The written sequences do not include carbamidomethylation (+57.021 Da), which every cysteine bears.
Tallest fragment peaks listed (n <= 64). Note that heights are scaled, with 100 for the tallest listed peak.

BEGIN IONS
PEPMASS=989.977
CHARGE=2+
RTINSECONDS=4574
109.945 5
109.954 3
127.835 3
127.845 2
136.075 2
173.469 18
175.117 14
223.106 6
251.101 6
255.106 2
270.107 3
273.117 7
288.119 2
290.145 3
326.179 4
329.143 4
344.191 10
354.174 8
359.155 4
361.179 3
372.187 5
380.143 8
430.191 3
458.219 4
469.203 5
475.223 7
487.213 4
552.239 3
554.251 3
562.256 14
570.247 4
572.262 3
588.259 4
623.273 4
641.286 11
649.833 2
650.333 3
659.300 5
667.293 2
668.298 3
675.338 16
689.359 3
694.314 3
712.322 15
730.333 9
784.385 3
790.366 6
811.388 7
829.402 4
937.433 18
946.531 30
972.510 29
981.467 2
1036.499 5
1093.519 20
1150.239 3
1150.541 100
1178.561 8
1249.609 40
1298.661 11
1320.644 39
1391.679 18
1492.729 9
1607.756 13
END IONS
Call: GTGGVDTAAVGGVFDISNADR, 99%
Mods: none; Formula: C82H131N25O32; Backbone bonds with an ion: 17 of 20; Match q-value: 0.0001; Precursor neutral mass: 1977.939 Da
Identified fragments:
175.117 → y1
290.145 → y2
361.179 → y3
475.223 → y4
562.256 → y5
675.338 → y6
790.366 → y7
937.433 → y8
1036.499 → y9
1093.519 → y10
1150.541 → y11
1249.609 → y12
1320.644 → y13
1391.679 → y14
1492.729 → y15
1607.756 → y16
273.117 → b4
372.187 → b5
487.213 → b6
588.259 → b7
659.300 → b8
730.333 → b9
829.402 → b10
255.106 → b4-H2O
354.174 → b5-H2O
469.203 → b6-H2O
570.247 → b7-H2O
641.286 → b8-H2O
712.322 → b9-H2O
811.388 → b10-H2O
344.191 → a5
981.467 → p-NH3++
270.107 → DTA-H2O internal
288.119 → DTA internal
329.143 → GGVD internal
359.155 → DTAA internal
430.191 → DISN internal

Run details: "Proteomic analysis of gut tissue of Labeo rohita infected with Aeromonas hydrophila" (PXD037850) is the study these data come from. Sample source (organism): Labeo rohita. Proteins were cut into peptides with trypsin. Mass spectrometer Orbitrap Fusion, fragmentation HCD.